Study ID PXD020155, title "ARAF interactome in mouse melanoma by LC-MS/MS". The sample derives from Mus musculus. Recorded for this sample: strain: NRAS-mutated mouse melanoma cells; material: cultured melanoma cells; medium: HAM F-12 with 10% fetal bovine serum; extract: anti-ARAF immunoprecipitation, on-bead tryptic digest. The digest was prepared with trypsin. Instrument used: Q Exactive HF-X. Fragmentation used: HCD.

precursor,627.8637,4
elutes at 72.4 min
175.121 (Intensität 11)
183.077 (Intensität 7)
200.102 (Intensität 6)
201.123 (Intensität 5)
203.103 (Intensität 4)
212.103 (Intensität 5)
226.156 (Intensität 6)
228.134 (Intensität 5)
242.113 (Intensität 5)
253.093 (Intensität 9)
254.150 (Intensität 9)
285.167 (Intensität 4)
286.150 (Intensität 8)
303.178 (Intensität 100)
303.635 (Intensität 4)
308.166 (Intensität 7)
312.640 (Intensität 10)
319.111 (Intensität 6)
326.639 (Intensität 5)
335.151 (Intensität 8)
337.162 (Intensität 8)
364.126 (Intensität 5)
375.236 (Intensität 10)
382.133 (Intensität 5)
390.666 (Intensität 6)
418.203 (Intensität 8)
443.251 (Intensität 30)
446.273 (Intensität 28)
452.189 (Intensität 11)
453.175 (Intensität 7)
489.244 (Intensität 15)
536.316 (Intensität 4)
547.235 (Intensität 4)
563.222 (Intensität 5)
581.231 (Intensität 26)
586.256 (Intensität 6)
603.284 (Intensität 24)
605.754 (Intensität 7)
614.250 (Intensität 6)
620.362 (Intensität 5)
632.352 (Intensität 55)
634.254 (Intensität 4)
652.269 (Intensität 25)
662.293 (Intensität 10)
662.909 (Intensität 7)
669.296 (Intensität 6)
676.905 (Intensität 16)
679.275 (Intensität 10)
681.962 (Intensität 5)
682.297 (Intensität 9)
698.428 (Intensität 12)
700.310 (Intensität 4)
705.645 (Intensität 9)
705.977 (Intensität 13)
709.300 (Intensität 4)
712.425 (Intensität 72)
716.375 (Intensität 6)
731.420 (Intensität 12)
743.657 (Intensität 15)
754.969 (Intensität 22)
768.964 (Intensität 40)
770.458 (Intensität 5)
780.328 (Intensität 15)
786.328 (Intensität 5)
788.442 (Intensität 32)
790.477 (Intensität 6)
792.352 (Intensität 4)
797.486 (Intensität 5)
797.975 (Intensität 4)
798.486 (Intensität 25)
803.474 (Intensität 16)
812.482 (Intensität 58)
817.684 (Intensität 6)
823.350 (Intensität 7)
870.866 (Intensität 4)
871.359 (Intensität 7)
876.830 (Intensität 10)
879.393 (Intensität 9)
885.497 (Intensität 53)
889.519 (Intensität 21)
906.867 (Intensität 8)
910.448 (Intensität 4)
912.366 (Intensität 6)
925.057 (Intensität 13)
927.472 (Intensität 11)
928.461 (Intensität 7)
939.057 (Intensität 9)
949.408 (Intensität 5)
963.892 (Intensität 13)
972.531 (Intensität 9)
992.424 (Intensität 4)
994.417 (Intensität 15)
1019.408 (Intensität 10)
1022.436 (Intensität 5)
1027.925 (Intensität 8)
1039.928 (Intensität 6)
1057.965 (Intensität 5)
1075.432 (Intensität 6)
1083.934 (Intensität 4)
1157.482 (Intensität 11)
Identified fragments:
| m/z | ion |
|---|---|
| 175.121 | y1 |
| 375.236 | y3 |
| 446.273 | y4 |
| 632.352 | y5 |
| 731.420 | y6 |
| 788.442 | y7 |
| 885.497 | y8 |
| 443.251 | y8++ |
| 972.531 | y9 |
| 536.316 | b10++ |
| 620.362 | b12++ |
| 676.905 | b13++ |
| 712.425 | b14++ |
| 768.964 | b15++ |
| 812.482 | b16++ |
| 889.519 | b18++ |
| 939.057 | b19++ |
| 308.166 | y5-NH3++ |
| 803.474 | b16-H2O++ |
| 242.113 | internal SPG |
| 254.150 | internal PGV |
Assignment: LRGSSTLTVRPALALSPGVWASLR [confident]
Monoisotopic mass: 2507.4336 Da | Mass error: -3.2 ppm | Cleavages seen: 12 of 23 | Source protein: Isoform 2 of Myotubularin-related protein 13 (Sbf2, E9PXF8-2) | Residues: 1246-1269 | Observed mass: 2507.426 Da | Residues whose order the peaks leave open: L1-R10, P11-A12, S22-L23